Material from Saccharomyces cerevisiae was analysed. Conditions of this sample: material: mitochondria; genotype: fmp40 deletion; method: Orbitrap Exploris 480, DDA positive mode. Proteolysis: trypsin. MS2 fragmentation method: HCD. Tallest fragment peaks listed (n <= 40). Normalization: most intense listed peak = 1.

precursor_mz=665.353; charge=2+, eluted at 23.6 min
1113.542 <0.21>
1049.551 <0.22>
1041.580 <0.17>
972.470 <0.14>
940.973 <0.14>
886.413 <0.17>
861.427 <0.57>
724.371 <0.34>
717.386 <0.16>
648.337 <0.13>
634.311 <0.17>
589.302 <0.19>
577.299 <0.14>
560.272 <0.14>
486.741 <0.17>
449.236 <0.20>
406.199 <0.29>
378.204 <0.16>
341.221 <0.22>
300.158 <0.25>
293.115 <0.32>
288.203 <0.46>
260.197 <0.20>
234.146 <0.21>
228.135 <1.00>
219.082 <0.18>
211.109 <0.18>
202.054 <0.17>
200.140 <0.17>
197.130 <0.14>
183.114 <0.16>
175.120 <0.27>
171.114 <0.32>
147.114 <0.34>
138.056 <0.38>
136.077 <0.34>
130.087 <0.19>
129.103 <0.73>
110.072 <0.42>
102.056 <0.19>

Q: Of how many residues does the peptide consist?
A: Its length is 12 residues.

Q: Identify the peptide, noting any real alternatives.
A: LNLQHFQAGSSK [99%]

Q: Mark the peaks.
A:
147.114 → y1
234.146 → y2
378.204 → y4
449.236 → y5
577.299 → y6
724.371 → y7
861.427 → y8
228.135 → b2
341.221 → b3
129.103 → y1-H2O
130.087 → y1-NH3
560.272 → y6-NH3
211.109 → b2-NH3
200.140 → a2
110.072 → imm(H)

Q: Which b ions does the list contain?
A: b2 and b3.

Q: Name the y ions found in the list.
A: y1, y2, y4, y5, y6, y7 and y8.

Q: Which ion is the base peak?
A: The m/z 228.135 peak is b2, meaning the first 2 residues (LN), charge 1+.